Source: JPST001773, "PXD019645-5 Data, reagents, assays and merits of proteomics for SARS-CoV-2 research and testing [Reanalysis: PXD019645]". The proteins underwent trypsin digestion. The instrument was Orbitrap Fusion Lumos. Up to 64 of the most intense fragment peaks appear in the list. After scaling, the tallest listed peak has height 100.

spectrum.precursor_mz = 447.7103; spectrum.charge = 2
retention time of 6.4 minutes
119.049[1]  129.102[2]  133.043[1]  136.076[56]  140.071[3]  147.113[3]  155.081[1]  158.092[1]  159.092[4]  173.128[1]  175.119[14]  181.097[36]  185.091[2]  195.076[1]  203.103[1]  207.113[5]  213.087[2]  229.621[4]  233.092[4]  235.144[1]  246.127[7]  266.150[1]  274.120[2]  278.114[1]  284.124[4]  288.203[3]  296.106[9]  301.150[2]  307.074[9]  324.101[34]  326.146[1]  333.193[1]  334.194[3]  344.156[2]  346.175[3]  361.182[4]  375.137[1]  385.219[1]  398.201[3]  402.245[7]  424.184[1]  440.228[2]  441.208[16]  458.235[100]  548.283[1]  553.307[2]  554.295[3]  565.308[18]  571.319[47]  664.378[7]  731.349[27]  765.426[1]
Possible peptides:
#1 YC(cam)IPGER (0.99)
Formula: C38H59N11O12S | Intensity explained: 72% | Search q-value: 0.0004 | Neutral mass: 893.406 Da | Order not shown by the fragments: G5-E6
Annotated peaks: y1 at 175.119 | y3 at 361.182 | y4 at 458.235 | y4^2+ at 229.621 | y5 at 571.319 | y6 at 731.349 | b2 at 324.101 | y1-NH3 at 158.092 | y3-NH3 at 344.156 | y4-H2O at 440.228 | y4-NH3 at 441.208 | y5-H2O at 553.307 | y5-NH3 at 554.295 | a2 at 296.106 | int. PG at 155.081 | int. C(cam)I-CO at 246.127 | int. C(cam)I at 274.120 | int. PGE at 284.124 | immonium C(cam) at 133.043 | immonium Y at 136.076